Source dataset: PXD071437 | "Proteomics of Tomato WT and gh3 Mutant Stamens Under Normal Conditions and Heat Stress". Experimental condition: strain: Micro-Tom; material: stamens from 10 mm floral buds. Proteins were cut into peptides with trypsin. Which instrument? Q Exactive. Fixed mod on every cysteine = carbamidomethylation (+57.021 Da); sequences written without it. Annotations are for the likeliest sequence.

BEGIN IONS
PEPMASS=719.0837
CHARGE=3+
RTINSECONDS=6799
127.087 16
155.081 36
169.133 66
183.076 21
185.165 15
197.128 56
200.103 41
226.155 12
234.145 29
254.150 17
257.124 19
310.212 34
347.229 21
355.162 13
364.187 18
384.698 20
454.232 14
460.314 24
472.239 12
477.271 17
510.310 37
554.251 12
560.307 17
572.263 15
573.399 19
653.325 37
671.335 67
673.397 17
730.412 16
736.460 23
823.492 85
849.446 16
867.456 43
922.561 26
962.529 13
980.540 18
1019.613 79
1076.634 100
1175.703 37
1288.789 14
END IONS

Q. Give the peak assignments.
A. 234.15 (y2) | 347.23 (y3) | 460.31 (y4) | 573.40 (y5) | 736.46 (y6) | 823.49 (y7) | 922.56 (y8) | 1019.61 (y9) | 510.31 (y9^2) | 1076.63 (y10) | 1175.70 (y11) | 1288.79 (y12) | 200.10 (b2) | 257.12 (b3) | 572.26 (b6) | 671.34 (b7) | 867.46 (b9) | 980.54 (b10) | 183.08 (b2-NH3) | 554.25 (b6-H2O) | 653.33 (b7-H2O) | 849.45 (b9-H2O) | 962.53 (b10-H2O) | 127.09 (GP-CO internal) | 155.08 (GP internal) | 169.13 (VP-CO internal) | 197.13 (VP internal) | 254.15 (VGP internal) | 310.21 (PVL internal) | 364.19 (SYL internal) | 477.27 (SYLL internal) | 560.31 (PVSYL internal)

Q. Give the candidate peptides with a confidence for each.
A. AQGVDTVPVLVGPVSYLLLSK, probability 0.99